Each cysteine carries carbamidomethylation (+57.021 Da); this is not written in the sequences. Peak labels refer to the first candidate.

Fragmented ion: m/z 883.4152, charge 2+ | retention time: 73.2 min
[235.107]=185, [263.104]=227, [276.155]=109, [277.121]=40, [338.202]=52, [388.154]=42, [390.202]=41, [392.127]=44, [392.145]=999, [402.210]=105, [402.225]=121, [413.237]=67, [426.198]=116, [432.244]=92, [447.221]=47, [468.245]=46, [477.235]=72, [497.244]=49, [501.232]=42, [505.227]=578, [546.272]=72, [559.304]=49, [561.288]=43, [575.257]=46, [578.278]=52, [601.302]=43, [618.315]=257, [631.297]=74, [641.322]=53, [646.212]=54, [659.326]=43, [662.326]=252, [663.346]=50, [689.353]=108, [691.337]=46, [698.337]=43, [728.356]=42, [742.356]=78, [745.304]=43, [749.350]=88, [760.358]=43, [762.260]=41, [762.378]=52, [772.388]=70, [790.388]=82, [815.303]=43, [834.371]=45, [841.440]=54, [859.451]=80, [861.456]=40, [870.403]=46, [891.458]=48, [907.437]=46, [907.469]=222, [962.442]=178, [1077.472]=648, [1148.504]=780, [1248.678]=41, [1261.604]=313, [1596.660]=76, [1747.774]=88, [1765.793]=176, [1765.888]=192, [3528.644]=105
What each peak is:
ion	m/z
y2 +EK	276.155
y4 +VG	432.244
y5 +E	561.288
y6 +T	662.326
y7 +Q	790.388
y9 +GD	962.442
y10 +D	1077.472
y11 +A	1148.504
y12 +L	1261.604
y12^2	631.297
b2 +DF	263.104
b3 +E	392.145
b4 +I	505.227
b5 +L	618.315
b6 +A	689.353
y7-18	772.388
a2	235.107
a4	477.235
int(FEI)	390.202
int(ILAD)	413.237
Peptide candidates: {"DFEILADGDQTEVGEK": 0.99}
Modified residues: none
Theoretical neutral mass: 1764.8054 Da
Error: +5.9 ppm
Cleavages seen: 11 of 15
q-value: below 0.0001
Neutral mass: 1764.816 Da
Order not fixed by the main ion series: D1-F2, G8-D9, V13-G14, E15-K16

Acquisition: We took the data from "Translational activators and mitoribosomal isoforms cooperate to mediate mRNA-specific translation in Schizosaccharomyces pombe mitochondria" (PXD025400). The sample comes from Schizosaccharomyces pombe 927. Experimental condition: material: mitochondria; extract: anti-cMyc immunoprecipitate. enzyme=trypsin. Acquired on timsTOF Pro.